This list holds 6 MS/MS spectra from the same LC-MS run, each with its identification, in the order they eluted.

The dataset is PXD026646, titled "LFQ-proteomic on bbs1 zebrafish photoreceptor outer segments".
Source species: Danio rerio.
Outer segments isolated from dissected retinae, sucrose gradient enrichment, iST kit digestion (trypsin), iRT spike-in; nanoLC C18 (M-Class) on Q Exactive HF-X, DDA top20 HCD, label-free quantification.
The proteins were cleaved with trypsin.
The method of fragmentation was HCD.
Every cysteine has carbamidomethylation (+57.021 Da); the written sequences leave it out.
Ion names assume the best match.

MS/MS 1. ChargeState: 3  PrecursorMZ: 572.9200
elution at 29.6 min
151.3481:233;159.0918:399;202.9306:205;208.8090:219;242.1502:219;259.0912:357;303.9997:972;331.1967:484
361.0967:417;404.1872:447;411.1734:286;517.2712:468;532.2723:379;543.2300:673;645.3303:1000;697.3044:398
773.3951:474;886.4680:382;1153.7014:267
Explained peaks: immonium W at 159.0918, y3+ at 331.1967, b3-H2O+ at 411.1734, y5+ at 532.2723, b5+ at 543.2300, b7+ at 697.3044
Proposed sequence: HYQGGPGADDWSNPSK with an M+1 precursor
Probability: 90%
Theoretical neutral mass: 1714.7336 Da
Backbone bonds with an ion: 4 of 15

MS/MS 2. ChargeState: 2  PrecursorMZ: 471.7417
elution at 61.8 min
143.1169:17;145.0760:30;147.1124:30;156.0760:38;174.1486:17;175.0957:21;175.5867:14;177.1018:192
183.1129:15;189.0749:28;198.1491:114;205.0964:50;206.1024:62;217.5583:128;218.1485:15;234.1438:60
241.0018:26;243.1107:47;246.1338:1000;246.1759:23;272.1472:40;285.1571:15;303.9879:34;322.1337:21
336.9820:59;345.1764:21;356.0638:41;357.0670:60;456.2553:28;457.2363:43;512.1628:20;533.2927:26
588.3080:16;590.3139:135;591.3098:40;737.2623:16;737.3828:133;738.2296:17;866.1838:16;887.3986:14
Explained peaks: y1+ at 147.1124, a2+ at 177.1018, b2+ at 205.0964, y2+ at 234.1438, y3-H2O+ at 345.1764, y5+ at 533.2927, y6+ at 590.3139, y7+ at 737.3828
Proposed sequence: GFFGGLESK with an M+1 precursor
Probability: 99%
Theoretical neutral mass: 940.4654 Da
Backbone bonds with an ion: 5 of 8

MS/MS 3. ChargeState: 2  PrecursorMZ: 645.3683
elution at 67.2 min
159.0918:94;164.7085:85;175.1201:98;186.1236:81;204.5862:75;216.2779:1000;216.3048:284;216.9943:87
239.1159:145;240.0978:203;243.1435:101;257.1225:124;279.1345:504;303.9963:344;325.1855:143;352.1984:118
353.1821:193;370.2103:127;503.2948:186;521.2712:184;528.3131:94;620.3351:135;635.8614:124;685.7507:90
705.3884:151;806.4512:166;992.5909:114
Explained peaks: int GK at 186.1236, b2-H2O+ at 239.1159, b2-NH3+ at 240.0978, int GGK at 243.1435, b2+ at 257.1225, y2+ at 279.1345, b3-H2O+ at 352.1984, b3-NH3+ at 353.1821, b3+ at 370.2103, y5+ at 521.2712, prec-H2O++ at 635.8614, y7+ at 705.3884, y8+ at 806.4512, b10-H2O+ at 992.5909
Proposed sequence: QQILTALGGKPY with an M+1 precursor
Probability: 99%
Theoretical neutral mass: 1287.7187 Da
Backbone bonds with an ion: 6 of 11

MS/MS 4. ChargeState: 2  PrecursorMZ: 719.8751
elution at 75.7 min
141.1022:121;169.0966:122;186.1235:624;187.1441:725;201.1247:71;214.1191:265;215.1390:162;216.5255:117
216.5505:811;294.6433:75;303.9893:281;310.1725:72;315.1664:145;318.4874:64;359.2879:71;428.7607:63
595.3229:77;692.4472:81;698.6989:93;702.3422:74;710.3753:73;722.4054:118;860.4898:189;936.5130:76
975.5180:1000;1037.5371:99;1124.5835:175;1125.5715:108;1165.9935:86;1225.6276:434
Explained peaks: a2+ at 186.1235, b2+ at 214.1191, b3+ at 315.1664, y6+ at 722.4054, y8+ at 936.5130, y9+ at 1037.5371, y10+ at 1124.5835, y11+ at 1225.6276
Proposed sequence: NVTSTDVDIVFTK
Probability: 85%
Theoretical neutral mass: 1437.7351 Da
Backbone bonds with an ion: 5 of 12

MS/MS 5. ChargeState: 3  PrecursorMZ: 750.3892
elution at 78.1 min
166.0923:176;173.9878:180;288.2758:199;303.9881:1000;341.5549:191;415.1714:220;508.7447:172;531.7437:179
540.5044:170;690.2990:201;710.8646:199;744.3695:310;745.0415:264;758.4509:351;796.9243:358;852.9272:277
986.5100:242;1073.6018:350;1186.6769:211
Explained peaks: b3+ at 415.1714, b9++ at 531.7437, prec-NH3+++ at 744.3695, y7+ at 758.4509, y15++ at 796.9243, y10+ at 1073.6018, y11+ at 1186.6769
Proposed sequence: YNHLQPGDHLTDVVLNLSGR with an M+1 precursor
Probability: 90%
Theoretical neutral mass: 2247.1396 Da
Backbone bonds with an ion: 5 of 19

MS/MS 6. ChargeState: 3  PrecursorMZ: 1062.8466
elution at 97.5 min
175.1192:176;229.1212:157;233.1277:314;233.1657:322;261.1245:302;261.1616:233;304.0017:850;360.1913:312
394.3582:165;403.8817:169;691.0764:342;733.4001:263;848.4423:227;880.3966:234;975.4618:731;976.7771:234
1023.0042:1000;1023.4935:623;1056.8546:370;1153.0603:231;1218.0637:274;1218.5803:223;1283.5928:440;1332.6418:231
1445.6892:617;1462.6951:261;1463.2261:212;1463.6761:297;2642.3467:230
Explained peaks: y1+ at 175.1192, a2+ at 233.1657, b2+ at 261.1616, int PYV at 360.1913, y6+ at 733.4001, y7+ at 848.4423, y25+++ at 975.4618, y18++ at 1023.0042, y20++ at 1153.0603, b21-NH3++ at 1218.0637, y23++ at 1332.6418, y12+ at 1445.6892, y25++ at 1462.6951
Proposed sequence: LFPYVMEM[+15.9949]LPSDATKPLEEEDFSPQVR with an M+2 precursor
Probability: 85%
Theoretical neutral mass: 3183.5144 Da
Backbone bonds with an ion: 8 of 26